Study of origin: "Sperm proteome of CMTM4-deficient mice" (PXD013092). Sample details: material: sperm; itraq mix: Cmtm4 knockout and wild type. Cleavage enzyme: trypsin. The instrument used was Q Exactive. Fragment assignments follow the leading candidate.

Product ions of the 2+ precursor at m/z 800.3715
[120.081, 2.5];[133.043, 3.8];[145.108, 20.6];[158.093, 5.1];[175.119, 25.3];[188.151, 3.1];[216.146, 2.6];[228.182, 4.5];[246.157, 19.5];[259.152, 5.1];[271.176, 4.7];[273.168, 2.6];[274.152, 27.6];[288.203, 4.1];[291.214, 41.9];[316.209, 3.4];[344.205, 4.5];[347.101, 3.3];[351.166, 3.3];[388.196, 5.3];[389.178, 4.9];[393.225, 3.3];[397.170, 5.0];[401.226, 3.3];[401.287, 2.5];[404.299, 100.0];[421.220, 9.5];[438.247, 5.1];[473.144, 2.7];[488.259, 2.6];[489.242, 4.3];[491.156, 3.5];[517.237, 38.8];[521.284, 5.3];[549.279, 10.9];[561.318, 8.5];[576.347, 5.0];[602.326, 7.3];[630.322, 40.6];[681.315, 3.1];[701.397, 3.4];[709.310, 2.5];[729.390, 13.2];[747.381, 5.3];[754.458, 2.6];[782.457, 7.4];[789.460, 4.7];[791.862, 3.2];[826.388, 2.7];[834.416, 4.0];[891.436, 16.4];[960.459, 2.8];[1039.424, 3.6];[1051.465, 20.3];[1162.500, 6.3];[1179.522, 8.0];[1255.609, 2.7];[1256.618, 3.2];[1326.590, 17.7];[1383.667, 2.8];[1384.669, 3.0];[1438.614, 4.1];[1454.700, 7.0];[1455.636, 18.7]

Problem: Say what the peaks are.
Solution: imm(F) (120.081), imm(C(cam)) (133.043), cleaved tag (145.108), y1-NH3 (158.093), y1 (175.119), a1 (246.157), y2-NH3 (271.176), b1 (274.152), y2 (288.203), internal-GEC[Carbamidomethyl] (347.101), a2 (393.225), y3 (401.287), b2 (421.220), a3 (521.284), b3 (549.279), y4 (561.318), a4 (681.315), b4 (709.310), y6 (747.381), precursor-NH3 2+ (791.862), y7 (834.416), y8 (891.436), b8 (1039.424), y9 (1051.465), y10-NH3 (1162.500), y10 (1179.522), y11 (1326.590)

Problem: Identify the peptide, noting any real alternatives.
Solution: [iTRAQ4plex]-EFQC[Carbamidomethyl]GSGEC[Carbamidomethyl]ILR
Confidence in the match: 99%

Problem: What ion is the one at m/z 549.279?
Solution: m/z 549.279 is assigned as b3, that is, the first 3 residues (EFQ), charge 1+.

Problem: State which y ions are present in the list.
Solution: y1, y2, y3, y4, y6, y7, y8, y9, y10 and y11.

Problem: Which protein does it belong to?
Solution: Low-density lipoprotein receptor-related protein 2 (Lrp2, A2ARV4), residues 187 to 198.